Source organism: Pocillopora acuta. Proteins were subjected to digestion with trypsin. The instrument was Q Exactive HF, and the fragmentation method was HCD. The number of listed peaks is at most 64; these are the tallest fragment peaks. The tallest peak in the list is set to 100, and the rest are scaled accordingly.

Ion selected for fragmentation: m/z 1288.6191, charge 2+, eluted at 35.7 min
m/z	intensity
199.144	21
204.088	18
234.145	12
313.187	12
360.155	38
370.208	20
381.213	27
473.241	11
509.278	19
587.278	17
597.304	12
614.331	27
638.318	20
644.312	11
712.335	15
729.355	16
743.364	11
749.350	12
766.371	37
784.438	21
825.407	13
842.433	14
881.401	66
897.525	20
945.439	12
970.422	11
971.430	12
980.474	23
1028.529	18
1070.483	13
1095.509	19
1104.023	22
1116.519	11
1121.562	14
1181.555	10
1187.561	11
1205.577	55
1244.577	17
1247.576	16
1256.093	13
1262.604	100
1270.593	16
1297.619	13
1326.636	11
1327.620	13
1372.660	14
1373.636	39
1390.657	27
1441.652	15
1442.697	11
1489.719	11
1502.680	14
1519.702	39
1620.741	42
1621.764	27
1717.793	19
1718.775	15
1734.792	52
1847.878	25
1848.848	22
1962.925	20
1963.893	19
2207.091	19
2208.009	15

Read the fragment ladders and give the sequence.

The precursor is at m/z 1288.6191, its charge is 2+, and its neutral mass is 2575.224 Da.

The y series goes from the C-terminus, and its starting value is water plus a proton (19.018):
y2 234.145: +215.127 = tentatively K + S, order unknown
y3 381.213: +147.068 = F
y4 509.278: +128.065 = Q
y5 638.318: +129.040 = E
y6 766.371: +128.053 = Q
y7 881.401: +115.030 = D
y8 980.474: +99.073 = V
y10 1205.577: +225.103 = tentatively P + Q, order unknown
y11 1262.604: +57.027 = G
y12 1390.657: +128.053 = Q
y13 1519.702: +129.045 = E
y14 1620.741: +101.039 = T
y15 1734.792: +114.051 = N
y16 1847.878: +113.086 = L/I
y17 1962.925: +115.047 = D
Remainder from the last y ion to MH+: 613.31 = an unresolved gap

The b ions, taken from the N-terminus, build up from a proton (1.007):
b2 199.144: +198.137 = tentatively V + V
b4 370.208: +171.064 = tentatively G + N, order unknown
b6 614.331: +244.123 = tentatively F + P, or L/I + M, order unknown
b7 729.355: +115.024 = D
b8 842.433: +113.078 = L/I

So far the sequence reads {198.137}{171.064}{244.123}DLNTEQG{225.103}VDQEQF{215.127}, with masses in place of the unread parts. L is written for L/I.

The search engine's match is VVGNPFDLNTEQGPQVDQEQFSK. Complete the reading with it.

VV accounts for the 198.137 gap (calc. 198.137).
GN accounts for the 171.064 gap (calc. 171.064).
PF accounts for the 244.123 gap (calc. 244.121).
PQ accounts for the 225.103 gap (calc. 225.111).
SK accounts for the 215.127 gap (calc. 215.127).
Total: 2575.219 Da calculated, 2575.224 Da from the precursor.

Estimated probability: 99%
Peaks accounted for: 234.145 [y2]; 381.213 [y3]; 509.278 [y4]; 638.318 [y5]; 766.371 [y6]; 881.401 [y7]; 980.474 [y8]; 1205.577 [y10]; 1262.604 [y11]; 1390.657 [y12]; 1519.702 [y13]; 1620.741 [y14]; 1734.792 [y15]; 1847.878 [y16]; 1962.925 [y17]; 1104.023 [y19^2]; 199.144 [b2]; 370.208 [b4]; 614.331 [b6]; 729.355 [b7]; 842.433 [b8]; 749.350 [y6-NH3]; 1187.561 [y10-H2O]; 1244.577 [y11-H2O]; 1372.660 [y12-H2O]; 1373.636 [y12-NH3]; 1502.680 [y13-NH3]; 1717.793 [y15-NH3]; 1095.509 [y19-NH3^2]; 597.304 [b6-NH3]; 712.335 [b7-NH3]; 825.407 [b8-NH3]; 1297.619 [b12-NH3]; 360.155 [int(PFD)]; 473.241 [int(PFDL)]; 587.278 [int(PFDLN)]